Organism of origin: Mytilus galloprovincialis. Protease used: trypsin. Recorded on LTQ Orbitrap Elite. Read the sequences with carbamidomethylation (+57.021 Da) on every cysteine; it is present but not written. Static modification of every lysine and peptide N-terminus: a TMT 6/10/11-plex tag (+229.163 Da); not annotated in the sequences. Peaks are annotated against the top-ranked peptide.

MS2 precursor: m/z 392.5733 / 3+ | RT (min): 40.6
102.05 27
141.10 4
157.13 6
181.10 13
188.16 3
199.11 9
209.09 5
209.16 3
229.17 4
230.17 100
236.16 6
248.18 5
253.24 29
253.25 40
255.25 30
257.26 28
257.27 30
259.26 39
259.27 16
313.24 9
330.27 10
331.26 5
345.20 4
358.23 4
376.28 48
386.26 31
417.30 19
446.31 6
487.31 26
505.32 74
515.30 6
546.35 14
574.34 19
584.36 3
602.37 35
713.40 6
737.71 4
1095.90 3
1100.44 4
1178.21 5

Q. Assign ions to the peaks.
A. {"376.28": "y1 +K", "505.32": "y2 +E", "602.37": "y3 +P", "386.26": "b2 +GV", "487.31": "b3 +T", "574.34": "b4 +S", "584.36": "y3-H2O", "546.35": "a4", "102.05": "imm E", "230.17": "whole tag"}

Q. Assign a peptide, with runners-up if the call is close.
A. GVTSPEK
Reliability: 99%
Runners-up: none found

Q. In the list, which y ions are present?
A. y1, y2 and y3.

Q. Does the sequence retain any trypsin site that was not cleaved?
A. No, none.

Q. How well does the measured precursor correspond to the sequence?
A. The calculated value is m/z 392.5727, and the resulting error is +1.5 ppm.

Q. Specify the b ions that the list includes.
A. b2, b3 and b4.